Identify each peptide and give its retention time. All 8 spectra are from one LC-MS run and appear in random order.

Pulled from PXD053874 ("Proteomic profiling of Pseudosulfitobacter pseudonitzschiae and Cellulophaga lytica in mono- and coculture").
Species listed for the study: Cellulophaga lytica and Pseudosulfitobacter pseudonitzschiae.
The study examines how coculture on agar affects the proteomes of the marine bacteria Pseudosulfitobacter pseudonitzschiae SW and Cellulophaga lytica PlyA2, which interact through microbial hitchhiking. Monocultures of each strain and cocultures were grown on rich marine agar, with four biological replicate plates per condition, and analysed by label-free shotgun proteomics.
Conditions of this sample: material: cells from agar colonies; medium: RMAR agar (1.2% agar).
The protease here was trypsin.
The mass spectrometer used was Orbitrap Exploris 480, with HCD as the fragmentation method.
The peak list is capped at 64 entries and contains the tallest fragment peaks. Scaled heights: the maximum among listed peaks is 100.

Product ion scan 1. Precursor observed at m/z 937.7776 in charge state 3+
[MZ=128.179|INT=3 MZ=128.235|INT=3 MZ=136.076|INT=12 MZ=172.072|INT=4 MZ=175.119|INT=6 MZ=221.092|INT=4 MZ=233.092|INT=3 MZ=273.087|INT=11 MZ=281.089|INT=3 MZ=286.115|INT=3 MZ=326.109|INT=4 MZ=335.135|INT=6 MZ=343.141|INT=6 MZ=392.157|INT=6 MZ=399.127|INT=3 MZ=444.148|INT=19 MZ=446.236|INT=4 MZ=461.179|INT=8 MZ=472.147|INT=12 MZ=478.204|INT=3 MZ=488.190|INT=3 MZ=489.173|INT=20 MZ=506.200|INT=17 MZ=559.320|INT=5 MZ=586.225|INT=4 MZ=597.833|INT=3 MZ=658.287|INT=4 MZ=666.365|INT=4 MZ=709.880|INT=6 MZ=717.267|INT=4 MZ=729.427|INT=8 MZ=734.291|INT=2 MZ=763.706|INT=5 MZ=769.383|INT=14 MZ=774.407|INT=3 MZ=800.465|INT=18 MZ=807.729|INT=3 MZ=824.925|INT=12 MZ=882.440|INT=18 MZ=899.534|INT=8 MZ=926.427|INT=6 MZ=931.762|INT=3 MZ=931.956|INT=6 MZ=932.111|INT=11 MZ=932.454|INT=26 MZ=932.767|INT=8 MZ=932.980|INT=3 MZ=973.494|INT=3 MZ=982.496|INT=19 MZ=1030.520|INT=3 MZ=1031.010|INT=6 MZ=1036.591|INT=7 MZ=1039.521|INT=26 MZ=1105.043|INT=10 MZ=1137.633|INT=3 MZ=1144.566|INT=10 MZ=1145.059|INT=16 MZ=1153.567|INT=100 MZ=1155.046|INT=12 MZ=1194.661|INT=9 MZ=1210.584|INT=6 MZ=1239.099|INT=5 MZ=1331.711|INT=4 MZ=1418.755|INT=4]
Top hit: YGNGNPMNTVDTESHGTHVAGIIAAER
Reliability: 99%
Runners-up: n/a
Interpreted peaks: 175.119 y_1 | 446.236 y_4 | 559.320 y_5 | 729.427 y_7 | 800.465 y_8 | 899.534 y_9 | 1036.591 y_10 | 1137.633 y_11 | 1194.661 y_12 | 597.833 y_12(2+) | 1331.711 y_13 | 666.365 y_13(2+) | 1418.755 y_14 | 709.880 y_14(2+) | 774.407 y_15(2+) | 824.925 y_16(2+) | 882.440 y_17(2+) | 982.496 y_19(2+) | 1039.521 y_20(2+) | 1105.043 y_21(2+) | 1153.567 y_22(2+) | 1210.584 y_23(2+) | 1239.099 y_24(2+) | 221.092 b_2 | 335.135 b_3 | 392.157 b_4 | 506.200 b_5 | 734.291 b_7 | 973.494 y_19-18(2+) | 1030.520 y_20-18(2+) | 1031.010 y_20-17(2+) | 1144.566 y_22-18(2+) | 1145.059 y_22-17(2+) | 488.190 b_5-18 | 489.173 b_5-17 | 586.225 b_6-17 | 717.267 b_7-17 | 478.204 a_5 | 172.072 internal GN | 286.115 internal NGN | 343.141 internal NPM | 658.287 internal PMNTVD | 136.076 immonium Y
RT: 25.7 min

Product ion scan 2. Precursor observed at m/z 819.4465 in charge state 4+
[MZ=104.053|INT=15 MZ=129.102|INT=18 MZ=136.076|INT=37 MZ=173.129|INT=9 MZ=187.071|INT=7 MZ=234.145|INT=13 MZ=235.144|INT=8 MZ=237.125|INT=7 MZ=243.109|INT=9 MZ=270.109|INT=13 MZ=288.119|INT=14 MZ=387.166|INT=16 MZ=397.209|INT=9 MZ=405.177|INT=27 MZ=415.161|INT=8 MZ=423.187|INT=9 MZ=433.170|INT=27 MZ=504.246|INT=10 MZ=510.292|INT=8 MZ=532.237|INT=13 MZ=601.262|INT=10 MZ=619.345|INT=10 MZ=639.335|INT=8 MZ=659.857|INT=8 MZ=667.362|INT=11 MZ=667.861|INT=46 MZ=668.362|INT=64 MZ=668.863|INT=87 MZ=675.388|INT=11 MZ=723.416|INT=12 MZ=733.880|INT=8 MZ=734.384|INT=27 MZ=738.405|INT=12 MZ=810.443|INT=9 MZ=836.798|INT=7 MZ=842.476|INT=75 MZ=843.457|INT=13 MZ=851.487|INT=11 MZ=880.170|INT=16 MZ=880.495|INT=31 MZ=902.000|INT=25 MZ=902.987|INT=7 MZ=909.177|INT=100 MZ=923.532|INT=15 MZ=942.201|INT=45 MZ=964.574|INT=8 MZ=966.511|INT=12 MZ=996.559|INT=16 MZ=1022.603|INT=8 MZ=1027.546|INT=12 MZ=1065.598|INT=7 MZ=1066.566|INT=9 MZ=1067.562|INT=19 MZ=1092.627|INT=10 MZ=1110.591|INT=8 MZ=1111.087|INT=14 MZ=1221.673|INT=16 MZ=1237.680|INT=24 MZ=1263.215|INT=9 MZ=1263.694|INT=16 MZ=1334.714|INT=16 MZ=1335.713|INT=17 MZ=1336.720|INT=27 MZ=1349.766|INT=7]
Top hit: EGTYVSIPERVQIPENIKEQLIVELYSK
Reliability: 99%
Runners-up: n/a
Interpreted peaks: 234.145 y_2 | 397.209 y_3 | 510.292 y_4 | 639.335 y_5 | 738.405 y_6 | 851.487 y_7 | 964.574 y_8 | 1092.627 y_9 | 1221.673 y_10 | 1349.766 y_11 | 675.388 y_11(2+) | 902.000 y_15(2+) | 1263.215 y_21(2+) | 842.476 y_21(3+) | 880.170 y_22(3+) | 909.177 y_23(3+) | 942.201 y_24(3+) | 996.559 y_25(3+) | 187.071 b_2 | 288.119 b_3 | 1027.546 b_18(2+) | 129.102 y_1-18 | 723.416 y_12-17(2+) | 270.109 b_3-18 | 433.170 b_4-18 | 532.237 b_5-18 | 136.076 immonium Y
RT: 41.5 min

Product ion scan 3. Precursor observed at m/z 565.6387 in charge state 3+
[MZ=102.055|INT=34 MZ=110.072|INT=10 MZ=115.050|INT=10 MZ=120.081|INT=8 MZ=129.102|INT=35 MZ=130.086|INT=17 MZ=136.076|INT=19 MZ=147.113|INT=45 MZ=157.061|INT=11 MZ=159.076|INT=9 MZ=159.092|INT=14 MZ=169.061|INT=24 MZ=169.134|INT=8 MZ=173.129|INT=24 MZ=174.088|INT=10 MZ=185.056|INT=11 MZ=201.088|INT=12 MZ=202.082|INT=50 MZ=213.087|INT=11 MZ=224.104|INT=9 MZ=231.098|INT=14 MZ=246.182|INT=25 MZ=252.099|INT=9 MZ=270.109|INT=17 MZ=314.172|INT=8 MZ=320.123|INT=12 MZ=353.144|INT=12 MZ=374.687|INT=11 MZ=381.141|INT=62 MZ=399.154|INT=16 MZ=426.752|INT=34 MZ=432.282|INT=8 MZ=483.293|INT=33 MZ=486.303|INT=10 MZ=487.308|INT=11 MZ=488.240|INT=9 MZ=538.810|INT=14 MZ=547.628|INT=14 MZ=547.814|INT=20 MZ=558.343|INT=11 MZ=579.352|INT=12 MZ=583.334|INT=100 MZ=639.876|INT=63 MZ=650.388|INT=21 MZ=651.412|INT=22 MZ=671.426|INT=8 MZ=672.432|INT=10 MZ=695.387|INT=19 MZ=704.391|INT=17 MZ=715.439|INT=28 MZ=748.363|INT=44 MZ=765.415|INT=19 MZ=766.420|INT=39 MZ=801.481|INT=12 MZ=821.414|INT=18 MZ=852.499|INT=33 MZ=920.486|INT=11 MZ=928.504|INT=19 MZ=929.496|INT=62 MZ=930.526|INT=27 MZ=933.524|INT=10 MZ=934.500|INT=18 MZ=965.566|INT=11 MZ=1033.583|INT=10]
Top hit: EGTELAELHEQIVVK
Reliability: 99%
Runners-up: n/a
Interpreted peaks: 147.113 y_1 | 246.182 y_2 | 173.129 y_3(2+) | 715.439 y_6 | 852.499 y_7 | 426.752 y_7(2+) | 483.293 y_8(2+) | 547.814 y_9(2+) | 583.334 y_10(2+) | 639.876 y_11(2+) | 704.391 y_12(2+) | 129.102 y_1-18 | 130.086 y_1-17 | 538.810 y_9-18(2+) | 695.387 y_12-18(2+) | 169.061 b_2-18 | 270.109 b_3-18 | 399.154 b_4-18 | 102.055 a_1 | 159.076 a_2 | 201.088 internal AE | 213.087 internal TE-18 | 231.098 internal TE | 314.172 internal ELA | 110.072 immonium H
RT: 27.3 min

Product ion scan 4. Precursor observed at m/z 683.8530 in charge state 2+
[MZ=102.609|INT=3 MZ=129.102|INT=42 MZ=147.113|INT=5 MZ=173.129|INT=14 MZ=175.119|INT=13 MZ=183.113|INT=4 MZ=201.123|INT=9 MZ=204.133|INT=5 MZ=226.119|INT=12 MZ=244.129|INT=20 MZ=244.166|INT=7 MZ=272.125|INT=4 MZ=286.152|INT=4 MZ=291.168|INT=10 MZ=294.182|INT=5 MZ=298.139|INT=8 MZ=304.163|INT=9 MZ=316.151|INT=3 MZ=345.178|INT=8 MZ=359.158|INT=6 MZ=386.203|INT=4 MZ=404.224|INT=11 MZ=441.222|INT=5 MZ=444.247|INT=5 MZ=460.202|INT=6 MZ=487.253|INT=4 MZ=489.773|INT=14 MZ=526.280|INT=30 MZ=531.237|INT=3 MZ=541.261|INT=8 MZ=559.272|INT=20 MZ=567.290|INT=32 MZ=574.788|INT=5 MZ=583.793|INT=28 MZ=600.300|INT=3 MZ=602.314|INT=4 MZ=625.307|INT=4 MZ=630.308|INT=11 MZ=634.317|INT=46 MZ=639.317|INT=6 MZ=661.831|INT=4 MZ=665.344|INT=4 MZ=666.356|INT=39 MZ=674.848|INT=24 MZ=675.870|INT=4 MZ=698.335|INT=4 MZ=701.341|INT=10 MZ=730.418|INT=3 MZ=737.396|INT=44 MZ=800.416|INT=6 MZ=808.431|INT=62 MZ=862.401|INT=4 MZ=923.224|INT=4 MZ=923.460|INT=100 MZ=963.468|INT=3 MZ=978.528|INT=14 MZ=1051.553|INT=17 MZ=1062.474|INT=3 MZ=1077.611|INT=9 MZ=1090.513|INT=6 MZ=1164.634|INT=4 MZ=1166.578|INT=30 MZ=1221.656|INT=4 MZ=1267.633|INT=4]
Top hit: VTDKDAAVYTQR
Reliability: 99%
Runners-up: n/a
Interpreted peaks: 175.119 y_1 | 404.224 y_3 | 567.290 y_4 | 666.356 y_5 | 737.396 y_6 | 808.431 y_7 | 923.460 y_8 | 1051.553 y_9 | 526.280 y_9(2+) | 1166.578 y_10 | 583.793 y_10(2+) | 1267.633 y_11 | 634.317 y_11(2+) | 201.123 b_2 | 316.151 b_3 | 444.247 b_4 | 559.272 b_5 | 630.308 b_6 | 701.341 b_7 | 800.416 b_8 | 963.468 b_9 | 286.152 y_2-17 | 574.788 y_10-18(2+) | 625.307 y_11-18(2+) | 183.113 b_2-18 | 298.139 b_3-18 | 541.261 b_5-18 | 173.129 a_2 | 602.314 a_6 | 674.848 precursor-18(2+) | 244.129 internal DK | 345.178 internal TDK | 359.158 internal DKD | 386.203 internal KDAA | 460.202 internal TDKD
RT: 11.9 min

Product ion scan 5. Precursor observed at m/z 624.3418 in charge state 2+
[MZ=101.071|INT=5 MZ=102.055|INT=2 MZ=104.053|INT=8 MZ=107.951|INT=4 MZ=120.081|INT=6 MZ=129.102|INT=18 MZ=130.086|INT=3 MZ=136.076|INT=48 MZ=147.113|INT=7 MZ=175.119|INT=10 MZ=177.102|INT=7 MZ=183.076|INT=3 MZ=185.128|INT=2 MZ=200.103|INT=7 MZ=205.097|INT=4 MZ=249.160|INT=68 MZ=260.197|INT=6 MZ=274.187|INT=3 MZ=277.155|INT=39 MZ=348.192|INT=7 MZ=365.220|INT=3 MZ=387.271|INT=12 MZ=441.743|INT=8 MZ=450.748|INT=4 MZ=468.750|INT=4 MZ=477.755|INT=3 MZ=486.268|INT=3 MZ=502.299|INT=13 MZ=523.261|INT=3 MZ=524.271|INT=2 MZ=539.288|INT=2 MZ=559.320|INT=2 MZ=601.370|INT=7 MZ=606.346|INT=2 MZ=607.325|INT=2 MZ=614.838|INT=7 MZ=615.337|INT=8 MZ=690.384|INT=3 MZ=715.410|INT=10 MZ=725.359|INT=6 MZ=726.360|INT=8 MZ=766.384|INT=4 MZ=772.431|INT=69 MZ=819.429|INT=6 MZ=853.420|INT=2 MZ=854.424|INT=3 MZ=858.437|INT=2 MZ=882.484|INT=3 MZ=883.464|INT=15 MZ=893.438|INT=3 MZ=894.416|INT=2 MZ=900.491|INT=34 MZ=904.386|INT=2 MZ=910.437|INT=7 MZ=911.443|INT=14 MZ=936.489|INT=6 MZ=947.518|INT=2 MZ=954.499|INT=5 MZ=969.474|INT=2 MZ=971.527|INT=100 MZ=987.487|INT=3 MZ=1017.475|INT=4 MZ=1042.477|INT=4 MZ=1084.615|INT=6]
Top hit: YLAQGNVDLVR
Reliability: 99%
Runners-up: n/a
Interpreted peaks: 175.119 y_1 | 274.187 y_2 | 387.271 y_3 | 502.299 y_4 | 601.370 y_5 | 715.410 y_6 | 772.431 y_7 | 900.491 y_8 | 450.748 y_8(2+) | 971.527 y_9 | 486.268 y_9(2+) | 1084.615 y_10 | 277.155 b_2 | 348.192 b_3 | 882.484 y_8-18 | 883.464 y_8-17 | 441.743 y_8-18(2+) | 954.499 y_9-17 | 477.755 y_9-17(2+) | 249.160 a_2 | 615.337 precursor-18(2+) | 185.128 internal LA | 200.103 internal AQ | 101.071 immonium Q | 136.076 immonium Y
Looks chimeric with: GFMGQTTSFNR, 2+, precursor 623.29. Ions: 205.097 b_2 | 523.261 y_4 | 725.359 y_6 | 853.420 y_7 | 910.437 y_8
RT: 25.1 min

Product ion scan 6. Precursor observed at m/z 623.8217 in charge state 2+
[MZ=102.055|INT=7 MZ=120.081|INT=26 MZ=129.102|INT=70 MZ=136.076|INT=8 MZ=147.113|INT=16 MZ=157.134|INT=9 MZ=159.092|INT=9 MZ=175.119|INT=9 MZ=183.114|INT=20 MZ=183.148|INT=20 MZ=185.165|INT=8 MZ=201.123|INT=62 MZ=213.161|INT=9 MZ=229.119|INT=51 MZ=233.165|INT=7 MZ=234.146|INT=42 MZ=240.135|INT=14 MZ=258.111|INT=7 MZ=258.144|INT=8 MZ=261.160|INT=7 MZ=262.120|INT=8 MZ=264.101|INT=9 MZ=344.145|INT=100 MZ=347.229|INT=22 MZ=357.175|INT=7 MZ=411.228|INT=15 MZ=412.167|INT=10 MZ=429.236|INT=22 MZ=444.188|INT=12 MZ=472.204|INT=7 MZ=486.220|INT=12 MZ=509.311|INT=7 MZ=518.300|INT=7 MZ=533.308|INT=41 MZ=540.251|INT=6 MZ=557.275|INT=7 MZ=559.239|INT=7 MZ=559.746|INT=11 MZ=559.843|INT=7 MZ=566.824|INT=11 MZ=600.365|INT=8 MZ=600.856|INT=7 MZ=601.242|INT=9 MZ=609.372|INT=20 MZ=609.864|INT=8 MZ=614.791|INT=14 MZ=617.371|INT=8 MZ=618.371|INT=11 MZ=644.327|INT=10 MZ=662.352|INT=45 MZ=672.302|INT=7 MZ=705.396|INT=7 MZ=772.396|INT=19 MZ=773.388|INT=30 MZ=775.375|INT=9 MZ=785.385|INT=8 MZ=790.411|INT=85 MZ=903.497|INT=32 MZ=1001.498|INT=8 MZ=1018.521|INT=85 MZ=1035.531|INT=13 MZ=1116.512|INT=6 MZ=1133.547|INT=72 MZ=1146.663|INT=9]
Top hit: LDDIQEWLSK
Reliability: 99%
Runners-up: n/a
Interpreted peaks: 147.113 y_1 | 234.146 y_2 | 347.229 y_3 | 533.308 y_4 | 662.352 y_5 | 790.411 y_6 | 903.497 y_7 | 1018.521 y_8 | 1133.547 y_9 | 229.119 b_2 | 344.145 b_3 | 129.102 y_1-18 | 772.396 y_6-18 | 773.388 y_6-17 | 1001.498 y_8-17 | 1116.512 y_9-17 | 201.123 a_2 | 258.111 internal QE | 357.175 internal DIQ | 444.188 internal QEW | 472.204 internal DDIQ | 486.220 internal DIQE | 557.275 internal IQEW | 102.055 immonium E | 159.092 immonium W
RT: 37.7 min

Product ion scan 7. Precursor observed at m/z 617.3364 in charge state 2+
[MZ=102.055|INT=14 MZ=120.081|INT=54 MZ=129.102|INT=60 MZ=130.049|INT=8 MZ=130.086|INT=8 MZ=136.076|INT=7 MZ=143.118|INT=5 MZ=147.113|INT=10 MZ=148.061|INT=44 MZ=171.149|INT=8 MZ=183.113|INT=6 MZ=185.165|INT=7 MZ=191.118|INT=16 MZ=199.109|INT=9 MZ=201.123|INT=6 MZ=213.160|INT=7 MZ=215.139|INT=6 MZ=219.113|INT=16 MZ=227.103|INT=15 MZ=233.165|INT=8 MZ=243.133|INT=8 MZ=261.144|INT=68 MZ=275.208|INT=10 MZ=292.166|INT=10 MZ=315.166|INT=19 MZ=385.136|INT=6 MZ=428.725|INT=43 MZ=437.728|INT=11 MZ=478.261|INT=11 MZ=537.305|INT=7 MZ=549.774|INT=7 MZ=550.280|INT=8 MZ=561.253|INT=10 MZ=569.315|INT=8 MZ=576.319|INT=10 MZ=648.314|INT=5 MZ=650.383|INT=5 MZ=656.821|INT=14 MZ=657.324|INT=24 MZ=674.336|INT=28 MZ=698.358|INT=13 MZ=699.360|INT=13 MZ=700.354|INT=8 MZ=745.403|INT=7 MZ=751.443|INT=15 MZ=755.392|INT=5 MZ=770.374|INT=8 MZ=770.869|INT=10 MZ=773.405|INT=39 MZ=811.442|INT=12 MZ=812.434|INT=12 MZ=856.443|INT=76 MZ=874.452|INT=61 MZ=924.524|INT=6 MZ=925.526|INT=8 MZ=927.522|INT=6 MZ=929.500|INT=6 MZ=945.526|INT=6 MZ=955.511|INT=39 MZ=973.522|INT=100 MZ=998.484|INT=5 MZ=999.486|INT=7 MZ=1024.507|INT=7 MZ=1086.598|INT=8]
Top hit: KSTEDLVTVIE
Reliability: 99%
Runners-up: n/a
Interpreted peaks: 148.061 y_1 | 261.144 y_2 | 561.253 b_5 | 674.336 b_6 | 773.405 b_7 | 874.452 b_8 | 437.728 b_8(2+) | 973.522 b_9 | 1086.598 b_10 | 130.049 y_1-18 | 243.133 y_2-18 | 199.109 b_2-17 | 755.392 b_7-18 | 856.443 b_8-18 | 428.725 b_8-18(2+) | 955.511 b_9-18 | 478.261 b_9-18(2+) | 945.526 a_9 | 183.113 internal VT-18 | 185.165 internal LV-28 | 201.123 internal VT | 213.160 internal LV | 102.055 immonium E
RT: 29.2 min

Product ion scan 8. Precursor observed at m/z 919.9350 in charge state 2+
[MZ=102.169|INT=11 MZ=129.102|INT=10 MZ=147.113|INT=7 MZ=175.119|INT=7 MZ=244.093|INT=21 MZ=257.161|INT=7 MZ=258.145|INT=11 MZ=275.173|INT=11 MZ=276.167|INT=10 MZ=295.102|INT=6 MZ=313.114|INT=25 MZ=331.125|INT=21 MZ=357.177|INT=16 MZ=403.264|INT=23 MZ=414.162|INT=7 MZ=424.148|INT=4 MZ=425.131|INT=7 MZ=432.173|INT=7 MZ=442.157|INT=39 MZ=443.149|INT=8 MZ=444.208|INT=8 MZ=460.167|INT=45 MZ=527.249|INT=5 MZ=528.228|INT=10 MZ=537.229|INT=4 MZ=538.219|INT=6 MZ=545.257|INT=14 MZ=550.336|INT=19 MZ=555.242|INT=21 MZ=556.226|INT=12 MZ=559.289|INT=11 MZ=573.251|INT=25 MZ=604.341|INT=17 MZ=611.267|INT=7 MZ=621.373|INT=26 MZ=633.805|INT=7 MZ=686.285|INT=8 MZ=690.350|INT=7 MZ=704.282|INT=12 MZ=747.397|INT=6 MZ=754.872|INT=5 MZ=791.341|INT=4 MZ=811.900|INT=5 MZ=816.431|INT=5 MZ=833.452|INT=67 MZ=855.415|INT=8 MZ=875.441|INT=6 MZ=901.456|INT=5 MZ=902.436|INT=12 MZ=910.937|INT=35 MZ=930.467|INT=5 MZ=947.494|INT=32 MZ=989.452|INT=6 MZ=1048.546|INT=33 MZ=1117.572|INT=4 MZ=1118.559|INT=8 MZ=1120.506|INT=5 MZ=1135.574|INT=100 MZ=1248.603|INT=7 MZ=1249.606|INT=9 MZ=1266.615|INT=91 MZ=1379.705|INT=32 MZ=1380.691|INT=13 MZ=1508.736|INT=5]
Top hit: ESNELMSTNPDAFKQK
Reliability: 99%
Runners-up: n/a
Interpreted peaks: 147.113 y_1 | 275.173 y_2 | 403.264 y_3 | 550.336 y_4 | 621.373 y_5 | 833.452 y_7 | 947.494 y_8 | 1048.546 y_9 | 1135.574 y_10 | 1266.615 y_11 | 633.805 y_11(2+) | 1379.705 y_12 | 690.350 y_12(2+) | 1508.736 y_13 | 754.872 y_13(2+) | 811.900 y_14(2+) | 855.415 y_15(2+) | 331.125 b_3 | 460.167 b_4 | 573.251 b_5 | 704.282 b_6 | 129.102 y_1-18 | 257.161 y_2-18 | 258.145 y_2-17 | 604.341 y_5-17 | 816.431 y_7-17 | 930.467 y_8-17 | 1117.572 y_10-18 | 1118.559 y_10-17 | 559.289 y_10-18(2+) | 1248.603 y_11-18 | 1249.606 y_11-17 | 313.114 b_3-18 | 442.157 b_4-18 | 443.149 b_4-17 | 555.242 b_5-18 | 556.226 b_5-17 | 686.285 b_6-18 | 432.173 a_4 | 545.257 a_5 | 910.937 precursor-18(2+) | 244.093 internal NE | 357.177 internal NEL | 444.208 internal SNEL
RT: 21.9 min